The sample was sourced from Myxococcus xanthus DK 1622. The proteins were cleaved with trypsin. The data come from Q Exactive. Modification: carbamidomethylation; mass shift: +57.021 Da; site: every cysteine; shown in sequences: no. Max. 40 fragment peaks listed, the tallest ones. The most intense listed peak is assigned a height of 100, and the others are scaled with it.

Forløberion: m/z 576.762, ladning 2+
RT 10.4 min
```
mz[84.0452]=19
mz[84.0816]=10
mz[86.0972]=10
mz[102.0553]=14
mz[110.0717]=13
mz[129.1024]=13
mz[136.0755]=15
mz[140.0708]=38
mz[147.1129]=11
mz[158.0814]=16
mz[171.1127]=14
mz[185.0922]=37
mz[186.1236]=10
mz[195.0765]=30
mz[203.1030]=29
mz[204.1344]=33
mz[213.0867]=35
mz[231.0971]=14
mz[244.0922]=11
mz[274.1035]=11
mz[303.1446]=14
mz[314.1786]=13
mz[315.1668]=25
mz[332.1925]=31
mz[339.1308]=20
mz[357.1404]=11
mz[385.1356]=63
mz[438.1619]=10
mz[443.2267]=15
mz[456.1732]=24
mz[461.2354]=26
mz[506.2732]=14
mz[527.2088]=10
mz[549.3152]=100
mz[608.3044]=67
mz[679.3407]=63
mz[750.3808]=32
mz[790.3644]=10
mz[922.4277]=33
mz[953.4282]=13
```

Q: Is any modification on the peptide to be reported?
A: None.

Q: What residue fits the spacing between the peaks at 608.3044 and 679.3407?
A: The spacing comes out at 71.0363. That corresponds to alanine (A), residue mass 71.0371.

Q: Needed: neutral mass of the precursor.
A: 1151.509 Da [(m/z − 1.00728) × 2].

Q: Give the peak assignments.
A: 608.3044 (y5), 385.1356 (b4-H2O), 679.3407 (y6), 213.0867 (b2-H2O), 922.4277 (y9), 204.1344 (y2), 750.3808 (y7), 332.1925 (y3), 203.1030 (a2), 461.2354 (y4), 315.1668 (y3-NH3), 456.1732 (b5-H2O), 84.0452 (imm(E-H2O)), 443.2267 (y4-H2O), 231.0971 (b2), 102.0553 (a1), 129.1024 (y1-H2O), 244.0922 (internal GDA), 147.1129 (y1), 274.1035 (internal TGD), 84.0816 (imm(K-NH3)), 186.1236 (y2-H2O), 527.2088 (b6-H2O)

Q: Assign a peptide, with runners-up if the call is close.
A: ETGDAAFEQGK
Estimated confidence: 99%
Alternative assignments: none

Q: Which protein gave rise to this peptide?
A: Uncharacterized protein (MXAN_4024, Q1D570), residues 183 to 193.

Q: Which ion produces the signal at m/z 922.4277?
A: The peak at m/z 922.4277 comes from y9, that is, the last 9 residues (GDAAFEQGK), charge 1+.